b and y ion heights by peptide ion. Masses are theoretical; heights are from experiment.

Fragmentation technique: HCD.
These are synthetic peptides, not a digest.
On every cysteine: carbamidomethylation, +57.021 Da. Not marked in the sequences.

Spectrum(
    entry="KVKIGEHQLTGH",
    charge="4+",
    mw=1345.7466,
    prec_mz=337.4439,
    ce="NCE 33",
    peak_list={
    156.077: (100, "y_1"),
    157.577: (1, "y_3++"),
    213.098: (48, "y_2"),
    214.119: (1, "y_4++"),
    228.171: (12, "b_2"),
    264.829: (15, "b_7+++"),
    314.146: (43, "y_3"),
    346.677: (18, "y_6++"),
    356.266: (2, "b_3"),
    373.868: (2, "y_10+++"),
    396.740: (12, "b_7++"),
    406.891: (1, "y_11+++"),
    411.199: (1, "y_7++"),
    427.230: (15, "y_4"),
    439.709: (22, "y_8++"),
    460.769: (2, "b_8++"),
    496.251: (12, "y_9++"),
    555.289: (5, "y_5"),
    560.299: (4, "y_10++"),
    692.347: (3, "y_6"),
    878.411: (2, "y_8")
}
)

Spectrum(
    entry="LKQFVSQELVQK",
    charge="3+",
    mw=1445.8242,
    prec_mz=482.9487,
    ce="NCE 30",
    peak_list={
    147.113: (23, "y_1"),
    242.186: (18, "b_2"),
    244.166: (1, "y_4++"),
    275.171: (43, "y_2"),
    308.694: (3, "b_5++"),
    352.211: (4, "b_6++"),
    370.245: (16, "b_3"),
    372.716: (1, "y_6++"),
    374.240: (48, "y_3"),
    416.232: (6, "y_7++"),
    416.240: (6, "b_7++"),
    480.761: (1, "b_8++"),
    487.324: (54, "y_4"),
    517.313: (37, "b_4"),
    603.330: (48, "y_10++"),
    616.366: (100, "y_5"),
    616.382: (100, "b_5"),
    667.377: (15, "y_11++"),
    703.414: (6, "b_6"),
    744.425: (25, "y_6"),
    831.457: (68, "y_7"),
    831.472: (68, "b_7"),
    930.525: (4, "y_8"),
    960.515: (8, "b_8"),
    1073.599: (1, "b_9"),
    1077.594: (3, "y_9"),
    1205.652: (1, "y_10")
}
)

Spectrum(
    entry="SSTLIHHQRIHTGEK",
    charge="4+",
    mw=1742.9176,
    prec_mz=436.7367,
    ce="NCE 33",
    peak_list={
    147.113: (26, "y_1"),
    175.071: (24, "b_2"),
    276.119: (2, "b_3"),
    276.155: (3, "y_2"),
    333.177: (13, "y_3"),
    369.200: (10, "y_9+++"),
    414.887: (37, "y_10+++"),
    420.738: (3, "y_7++"),
    434.225: (21, "y_4"),
    452.581: (21, "y_11+++"),
    484.767: (22, "y_8++"),
    490.276: (20, "y_12+++"),
    523.958: (18, "y_13+++"),
    552.969: (7, "y_14+++"),
    553.297: (97, "y_9++"),
    571.283: (7, "y_5"),
    621.826: (100, "y_10++"),
    639.346: (2, "b_6"),
    678.368: (51, "y_11++"),
    684.367: (4, "y_6"),
    734.910: (18, "y_12++"),
    785.434: (4, "y_13++"),
    840.469: (6, "y_7"),
    968.527: (13, "y_8"),
    1105.586: (13, "y_9")
}
)

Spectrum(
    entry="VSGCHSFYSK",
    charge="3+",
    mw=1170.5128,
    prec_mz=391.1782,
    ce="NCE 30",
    peak_list={
    147.113: (100, "y_1"),
    187.108: (21, "b_2"),
    199.108: (22, "y_3++"),
    234.145: (48, "y_2"),
    384.687: (28, "y_6++"),
    397.208: (18, "y_3"),
    464.703: (27, "y_7++"),
    493.213: (28, "y_8++"),
    536.729: (91, "y_9++"),
    544.277: (15, "y_4"),
    631.309: (32, "y_5"),
    768.367: (43, "y_6")
}
)

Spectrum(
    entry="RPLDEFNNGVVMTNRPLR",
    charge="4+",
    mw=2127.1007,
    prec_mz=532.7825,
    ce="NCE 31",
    peak_list={
    175.119: (6, "y_1"),
    241.640: (1, "b_4++"),
    254.161: (6, "b_2"),
    288.203: (1, "y_2"),
    306.161: (1, "b_5++"),
    328.204: (1, "y_5++"),
    329.524: (1, "y_8+++"),
    367.245: (7, "b_3"),
    378.727: (7, "y_6++"),
    379.695: (1, "b_6++"),
    385.256: (4, "y_3"),
    436.717: (2, "b_7++"),
    444.248: (25, "y_7++"),
    482.272: (20, "b_4"),
    493.782: (100, "y_8++"),
    506.605: (1, "y_13+++"),
    522.249: (8, "b_9++"),
    541.357: (1, "y_4"),
    543.316: (20, "y_9++"),
    571.827: (42, "y_10++"),
    611.315: (45, "b_5"),
    628.848: (29, "y_11++"),
    685.870: (14, "y_12++"),
    756.448: (1, "y_6"),
    758.383: (15, "b_6"),
    823.925: (1, "y_14++"),
    872.426: (9, "b_7"),
    872.433: (9, "b_15++"),
    881.439: (1, "y_15++"),
    887.488: (1, "y_7"),
    986.469: (1, "b_8"),
    1043.490: (5, "b_9"),
    1142.559: (1, "b_10")
}
)

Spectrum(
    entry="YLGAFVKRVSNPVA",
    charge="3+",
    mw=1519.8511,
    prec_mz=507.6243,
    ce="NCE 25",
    peak_list={
    277.155: (14, "b_2"),
    286.176: (2, "y_3"),
    334.176: (1, "b_3"),
    405.213: (1, "b_4"),
    552.282: (1, "b_5"),
    561.327: (1, "b_10++"),
    618.348: (100, "b_11++"),
    622.859: (33, "y_12++"),
    651.350: (1, "b_6"),
    666.875: (8, "b_12++"),
    679.401: (6, "y_13++"),
    716.409: (8, "b_13++"),
    742.421: (1, "y_7")
}
)